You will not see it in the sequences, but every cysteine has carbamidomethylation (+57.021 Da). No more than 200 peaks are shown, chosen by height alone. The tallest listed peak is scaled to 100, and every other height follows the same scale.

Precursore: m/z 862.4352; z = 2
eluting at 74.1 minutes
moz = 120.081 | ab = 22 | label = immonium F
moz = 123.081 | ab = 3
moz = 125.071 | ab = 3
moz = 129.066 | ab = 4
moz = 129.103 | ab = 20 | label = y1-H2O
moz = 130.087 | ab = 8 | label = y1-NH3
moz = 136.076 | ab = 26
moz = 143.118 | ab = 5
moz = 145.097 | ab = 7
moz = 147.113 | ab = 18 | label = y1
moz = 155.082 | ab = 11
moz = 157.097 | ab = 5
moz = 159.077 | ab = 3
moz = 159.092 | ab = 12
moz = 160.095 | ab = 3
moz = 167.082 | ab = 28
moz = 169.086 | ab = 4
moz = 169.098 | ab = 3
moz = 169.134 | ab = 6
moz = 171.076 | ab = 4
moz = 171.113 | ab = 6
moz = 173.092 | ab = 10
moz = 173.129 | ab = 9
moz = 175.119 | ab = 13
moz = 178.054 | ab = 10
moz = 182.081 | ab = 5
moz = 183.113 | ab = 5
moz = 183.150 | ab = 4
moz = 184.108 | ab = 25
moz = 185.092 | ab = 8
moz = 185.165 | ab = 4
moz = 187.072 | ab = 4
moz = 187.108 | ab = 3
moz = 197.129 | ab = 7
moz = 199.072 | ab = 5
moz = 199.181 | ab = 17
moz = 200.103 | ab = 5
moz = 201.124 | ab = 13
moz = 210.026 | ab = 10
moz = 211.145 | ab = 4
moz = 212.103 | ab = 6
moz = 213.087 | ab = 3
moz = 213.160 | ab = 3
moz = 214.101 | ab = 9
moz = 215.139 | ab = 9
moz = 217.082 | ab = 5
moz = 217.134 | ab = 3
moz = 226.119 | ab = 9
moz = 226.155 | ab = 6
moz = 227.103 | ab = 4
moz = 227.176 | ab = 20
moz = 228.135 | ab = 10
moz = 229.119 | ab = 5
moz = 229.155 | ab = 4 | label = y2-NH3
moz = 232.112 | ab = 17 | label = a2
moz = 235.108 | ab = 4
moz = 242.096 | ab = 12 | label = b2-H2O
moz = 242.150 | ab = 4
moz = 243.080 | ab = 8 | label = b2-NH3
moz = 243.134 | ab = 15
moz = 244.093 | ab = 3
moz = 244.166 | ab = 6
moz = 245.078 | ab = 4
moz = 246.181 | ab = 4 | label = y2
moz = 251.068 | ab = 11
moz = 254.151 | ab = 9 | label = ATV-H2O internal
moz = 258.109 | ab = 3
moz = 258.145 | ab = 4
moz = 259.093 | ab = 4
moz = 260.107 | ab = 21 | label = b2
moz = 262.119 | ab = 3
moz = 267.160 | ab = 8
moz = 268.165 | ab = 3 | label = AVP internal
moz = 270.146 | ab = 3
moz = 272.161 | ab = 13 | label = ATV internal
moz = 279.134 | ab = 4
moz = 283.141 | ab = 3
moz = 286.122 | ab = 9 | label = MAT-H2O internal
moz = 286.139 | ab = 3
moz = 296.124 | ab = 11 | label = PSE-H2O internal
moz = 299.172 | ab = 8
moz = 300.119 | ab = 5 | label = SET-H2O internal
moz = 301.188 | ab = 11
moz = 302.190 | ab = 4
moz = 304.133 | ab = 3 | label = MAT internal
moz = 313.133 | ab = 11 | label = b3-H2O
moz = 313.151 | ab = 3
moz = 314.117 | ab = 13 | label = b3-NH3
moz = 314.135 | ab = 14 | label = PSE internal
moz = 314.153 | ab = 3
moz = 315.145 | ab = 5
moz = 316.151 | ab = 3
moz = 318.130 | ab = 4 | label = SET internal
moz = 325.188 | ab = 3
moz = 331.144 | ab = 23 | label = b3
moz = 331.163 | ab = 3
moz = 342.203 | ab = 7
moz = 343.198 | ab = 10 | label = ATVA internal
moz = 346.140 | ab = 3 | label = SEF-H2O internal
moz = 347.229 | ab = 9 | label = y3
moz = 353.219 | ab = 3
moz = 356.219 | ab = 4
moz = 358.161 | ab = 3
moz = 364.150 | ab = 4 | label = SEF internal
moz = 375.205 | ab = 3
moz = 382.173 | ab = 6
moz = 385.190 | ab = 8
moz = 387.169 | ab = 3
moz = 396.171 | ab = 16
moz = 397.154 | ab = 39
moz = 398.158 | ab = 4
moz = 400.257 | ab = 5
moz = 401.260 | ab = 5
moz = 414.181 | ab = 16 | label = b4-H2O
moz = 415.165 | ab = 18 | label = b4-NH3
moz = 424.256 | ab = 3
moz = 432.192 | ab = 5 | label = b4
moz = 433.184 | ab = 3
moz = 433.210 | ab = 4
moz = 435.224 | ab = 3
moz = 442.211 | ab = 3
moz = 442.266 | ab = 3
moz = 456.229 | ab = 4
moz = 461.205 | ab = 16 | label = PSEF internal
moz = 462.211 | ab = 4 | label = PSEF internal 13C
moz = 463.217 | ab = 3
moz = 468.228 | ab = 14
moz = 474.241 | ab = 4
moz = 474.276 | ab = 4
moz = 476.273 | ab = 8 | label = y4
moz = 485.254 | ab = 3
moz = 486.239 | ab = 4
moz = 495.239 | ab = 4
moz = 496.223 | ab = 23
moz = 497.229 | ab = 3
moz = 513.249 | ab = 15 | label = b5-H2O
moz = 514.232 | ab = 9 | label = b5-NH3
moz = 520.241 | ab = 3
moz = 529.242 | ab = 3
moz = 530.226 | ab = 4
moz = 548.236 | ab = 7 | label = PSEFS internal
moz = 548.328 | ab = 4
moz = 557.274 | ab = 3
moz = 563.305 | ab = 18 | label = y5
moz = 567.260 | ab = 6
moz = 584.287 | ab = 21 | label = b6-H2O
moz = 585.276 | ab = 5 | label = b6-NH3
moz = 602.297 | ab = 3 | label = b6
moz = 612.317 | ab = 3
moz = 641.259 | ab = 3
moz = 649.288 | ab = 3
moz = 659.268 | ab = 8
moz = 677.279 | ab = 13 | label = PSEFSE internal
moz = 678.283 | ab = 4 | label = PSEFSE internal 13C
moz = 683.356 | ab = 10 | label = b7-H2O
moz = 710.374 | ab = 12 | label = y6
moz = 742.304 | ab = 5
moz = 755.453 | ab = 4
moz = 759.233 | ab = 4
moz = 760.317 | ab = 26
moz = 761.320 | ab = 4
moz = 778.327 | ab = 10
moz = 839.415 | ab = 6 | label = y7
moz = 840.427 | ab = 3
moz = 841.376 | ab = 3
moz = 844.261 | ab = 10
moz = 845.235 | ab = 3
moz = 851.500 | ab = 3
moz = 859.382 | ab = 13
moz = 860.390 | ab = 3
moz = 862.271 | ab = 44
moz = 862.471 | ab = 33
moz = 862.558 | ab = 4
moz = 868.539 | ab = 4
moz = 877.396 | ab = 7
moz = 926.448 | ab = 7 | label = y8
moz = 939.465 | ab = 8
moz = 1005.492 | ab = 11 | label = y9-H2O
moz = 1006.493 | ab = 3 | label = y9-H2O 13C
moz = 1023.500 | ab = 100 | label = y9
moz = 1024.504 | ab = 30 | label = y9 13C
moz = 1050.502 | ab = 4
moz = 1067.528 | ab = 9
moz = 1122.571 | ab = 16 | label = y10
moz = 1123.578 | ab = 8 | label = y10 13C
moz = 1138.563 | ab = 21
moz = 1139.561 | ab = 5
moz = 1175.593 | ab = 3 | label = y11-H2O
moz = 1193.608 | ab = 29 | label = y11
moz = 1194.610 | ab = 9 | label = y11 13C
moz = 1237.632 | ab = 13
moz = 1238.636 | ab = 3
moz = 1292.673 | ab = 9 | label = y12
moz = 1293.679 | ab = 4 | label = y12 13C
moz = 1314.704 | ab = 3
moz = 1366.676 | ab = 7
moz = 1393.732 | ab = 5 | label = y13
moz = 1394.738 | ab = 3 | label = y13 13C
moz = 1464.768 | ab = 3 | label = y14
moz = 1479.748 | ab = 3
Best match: QMATVAVPSEFSETVK
Match confidence: 99%
Other possibilities: none found
Elemental formula: C75H122N18O26S
Cleavages seen: 14 of 15
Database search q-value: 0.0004

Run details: Conditions of this sample: organism: Montipora capitata; material: coral tissue and skeletal matrix. The proteins were cleaved with trypsin. Mass spectrometer: Q Exactive. Fragmentation method: HCD.